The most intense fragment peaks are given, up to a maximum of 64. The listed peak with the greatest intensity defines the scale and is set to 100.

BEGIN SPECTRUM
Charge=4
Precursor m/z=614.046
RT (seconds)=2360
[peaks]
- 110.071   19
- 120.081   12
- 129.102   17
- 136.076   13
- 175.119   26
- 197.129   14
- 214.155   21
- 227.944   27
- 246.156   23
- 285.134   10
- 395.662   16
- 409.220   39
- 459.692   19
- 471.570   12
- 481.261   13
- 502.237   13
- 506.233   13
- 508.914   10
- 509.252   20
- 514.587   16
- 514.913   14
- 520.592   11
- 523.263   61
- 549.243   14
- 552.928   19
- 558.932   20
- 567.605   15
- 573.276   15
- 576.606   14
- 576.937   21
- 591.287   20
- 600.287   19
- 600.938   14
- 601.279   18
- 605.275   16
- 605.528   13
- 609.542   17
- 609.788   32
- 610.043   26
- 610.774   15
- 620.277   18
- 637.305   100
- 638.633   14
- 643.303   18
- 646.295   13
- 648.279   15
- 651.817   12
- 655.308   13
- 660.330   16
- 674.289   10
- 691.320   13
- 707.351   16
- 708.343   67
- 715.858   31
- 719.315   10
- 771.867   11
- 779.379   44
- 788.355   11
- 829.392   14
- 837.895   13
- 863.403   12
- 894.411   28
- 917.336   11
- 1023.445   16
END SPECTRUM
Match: QLFHPEQLITGKEDAANNYAR, carrying a potassium ion in place of a proton (+37.956 Da) at an undetermined site - 0.90
Explained peaks: y_1 (175.119); y_2 (246.156); y_3 (409.220); y_4 (523.263); y_5 (637.305); y_6 (708.343); y_7 (779.379); y_8 (894.411); y_9 (1023.445); y_12++ (655.308); y_17+++ (643.303); b_6++ (395.662); b_7++ (459.692); b_11++ (651.817); b_12++ (715.858); b_13+++ (520.592); b_14++ (837.895); b_14+++ (558.932); y_4-NH3 (506.233); y_5-NH3 (620.277); y_6-NH3 (691.320); y_12-H2O++ (646.295); b_4-NH3 (509.252); b_12-NH3++ (707.351); b_13-NH3++ (771.867); b_14-NH3++ (829.392); a_2 (214.155); p-H2O++++ (609.542); p-NH3++++ (609.788); int FH (285.134); immonium H (110.071); immonium F (120.081); immonium Y (136.076); p-NH3++++ M+1 (610.043)

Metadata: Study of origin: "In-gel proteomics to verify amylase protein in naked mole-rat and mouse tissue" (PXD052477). Species in the dataset: Mus musculus and Heterocephalus glaber. The sample: extract: in-gel tryptic digest. Digested with trypsin. Spectra were acquired by HCD fragmentation; the instrument was Orbitrap Exploris 480.